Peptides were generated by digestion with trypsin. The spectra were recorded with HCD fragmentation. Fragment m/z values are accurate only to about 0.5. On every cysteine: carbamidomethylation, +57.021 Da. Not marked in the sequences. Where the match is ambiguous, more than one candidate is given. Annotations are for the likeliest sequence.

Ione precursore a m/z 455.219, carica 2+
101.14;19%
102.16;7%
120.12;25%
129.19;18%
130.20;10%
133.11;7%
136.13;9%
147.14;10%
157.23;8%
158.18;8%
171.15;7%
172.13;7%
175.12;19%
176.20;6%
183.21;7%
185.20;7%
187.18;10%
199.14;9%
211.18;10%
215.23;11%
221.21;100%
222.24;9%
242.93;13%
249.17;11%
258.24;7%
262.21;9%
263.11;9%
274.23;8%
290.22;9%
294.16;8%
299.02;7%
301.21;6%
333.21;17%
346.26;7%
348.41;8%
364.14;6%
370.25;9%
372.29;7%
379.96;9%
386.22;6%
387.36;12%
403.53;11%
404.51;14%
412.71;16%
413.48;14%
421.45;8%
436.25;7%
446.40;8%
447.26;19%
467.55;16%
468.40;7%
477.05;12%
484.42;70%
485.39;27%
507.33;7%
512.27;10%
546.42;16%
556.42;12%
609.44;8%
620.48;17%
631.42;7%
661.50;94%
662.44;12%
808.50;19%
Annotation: 120.12 F immonium; 129.19 y1-H2O; 147.14 y1; 221.21 a2; 249.17 b2; 258.24 y2-H2O; 333.21 y3; 346.26 b3-H2O; 364.14 b3; 446.40 p-H2O 2+; 447.26 y4; 546.42 y5; 661.50 y6; 662.44 y6 isotope; 808.50 y7
Sequences that fit:
* TFDVNGEK	very high, 99%
Molecular formula: C39H60N10O15 | Calculated mass: 908.4240 Da | Bond coverage: 6 of 7 | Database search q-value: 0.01 | Measured neutral mass: 908.423 Da